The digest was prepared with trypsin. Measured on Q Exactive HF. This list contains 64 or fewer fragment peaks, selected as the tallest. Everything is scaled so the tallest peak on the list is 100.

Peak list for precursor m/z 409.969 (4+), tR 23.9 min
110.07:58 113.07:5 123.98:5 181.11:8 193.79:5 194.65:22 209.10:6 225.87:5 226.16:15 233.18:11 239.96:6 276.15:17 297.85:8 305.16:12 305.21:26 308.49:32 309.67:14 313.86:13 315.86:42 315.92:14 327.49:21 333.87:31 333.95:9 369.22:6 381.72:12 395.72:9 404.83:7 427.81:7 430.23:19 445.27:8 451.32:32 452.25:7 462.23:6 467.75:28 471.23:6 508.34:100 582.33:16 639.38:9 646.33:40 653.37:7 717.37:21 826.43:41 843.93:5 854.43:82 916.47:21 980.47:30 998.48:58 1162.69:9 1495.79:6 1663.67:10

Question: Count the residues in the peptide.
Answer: It has 10 residues.

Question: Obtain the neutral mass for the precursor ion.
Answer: 1635.847 Da; that is (m/z − 1.00728) times 4.

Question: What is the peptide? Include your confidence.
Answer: (tmtpro)-M(ox)GHAHSGMGK(tmtpro) (very strong, 99%)

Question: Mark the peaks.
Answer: 110.07 is immonium H, 181.11 is int(HA-CO), 209.10 is int(HA), 226.16 is y1^2, 305.21 is intact tag, 445.27 is b2-CH4SO, 451.32 is y1, 452.25 is b1, 462.23 is b6-H2O^2, 471.23 is b6^2, 508.34 is y2, 582.33 is b3-CH4SO, 639.38 is y3, 646.33 is b3, 653.37 is b4-CH4SO, 717.37 is b4, 826.43 is a5, 854.43 is b5, 980.47 is b7-H2O, 998.48 is b7

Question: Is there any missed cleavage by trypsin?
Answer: Missed cleavages: none.

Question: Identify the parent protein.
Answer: Synapsin-1 (Syn1, P09951), residues 270 to 279.

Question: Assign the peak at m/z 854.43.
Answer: Identity of m/z 854.43: b5 - the first 5 residues (MGHAH), charge 1+.

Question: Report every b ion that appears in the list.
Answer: b1, b3, b4, b5, b6 and b7.